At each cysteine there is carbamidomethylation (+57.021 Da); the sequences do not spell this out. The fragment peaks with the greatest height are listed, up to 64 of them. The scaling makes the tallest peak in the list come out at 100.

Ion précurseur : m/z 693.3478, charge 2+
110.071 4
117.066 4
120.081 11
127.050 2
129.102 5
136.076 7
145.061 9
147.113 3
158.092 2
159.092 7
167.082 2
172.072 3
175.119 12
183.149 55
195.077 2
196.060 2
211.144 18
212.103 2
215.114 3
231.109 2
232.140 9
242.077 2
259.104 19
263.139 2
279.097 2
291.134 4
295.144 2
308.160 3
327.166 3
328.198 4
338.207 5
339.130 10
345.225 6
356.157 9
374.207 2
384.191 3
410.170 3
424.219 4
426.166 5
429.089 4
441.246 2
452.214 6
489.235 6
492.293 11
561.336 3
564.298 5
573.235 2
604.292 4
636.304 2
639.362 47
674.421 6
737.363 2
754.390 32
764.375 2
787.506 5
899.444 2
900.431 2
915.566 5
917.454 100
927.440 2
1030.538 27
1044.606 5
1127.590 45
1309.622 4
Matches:
  SGNPIYDFFLGR | 99%
Calculated mass: 1384.6776 Da | Precursor mass error: +2.5 ppm | Cleavages seen: 10 of 11 | Measured neutral mass: 1384.681 Da | Residues whose order the peaks leave open: S1-G2
Peaks accounted for:
| m/z | ion |
|---|---|
| 175.12 | y1 |
| 232.14 | y2 |
| 345.23 | y3 |
| 492.29 | y4 |
| 639.36 | y5 |
| 754.39 | y6 |
| 917.45 | y7 |
| 1030.54 | y8 |
| 1127.59 | y9 |
| 564.30 | y9^2 |
| 145.06 | b2 |
| 259.10 | b3 |
| 356.16 | b4 |
| 158.09 | y1-NH3 |
| 215.11 | y2-NH3 |
| 328.20 | y3-NH3 |
| 737.36 | y6-NH3 |
| 899.44 | y7-H2O |
| 900.43 | y7-NH3 |
| 127.05 | b2-H2O |
| 242.08 | b3-NH3 |
| 339.13 | b4-NH3 |
| 452.21 | b5-NH3 |
| 117.07 | a2 |
| 231.11 | a3 |
| 172.07 | int. GN |
| 183.15 | int. PI-CO |
| 211.14 | int. PI |
| 212.10 | int. NP |
| 279.10 | int. YD |
| 295.14 | int. FF |
| 374.21 | int. PIY |
| 410.17 | int. DFF |
| 426.17 | int. YDF |
| 489.24 | int. PIYD |
| 573.24 | int. YDFF |
| 636.30 | int. PIYDF |
| 120.08 | imm(F) |
| 136.08 | imm(Y) |

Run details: The sample comes from Homo sapiens. Conditions of this sample: clinical group: histologically normal; time: fetal; material: testis; extract: SDS-PAGE gel protein fractionation; method: gel fractionation, LTQ Orbitrap Velos; fraction: 16. Fragmentation = HCD.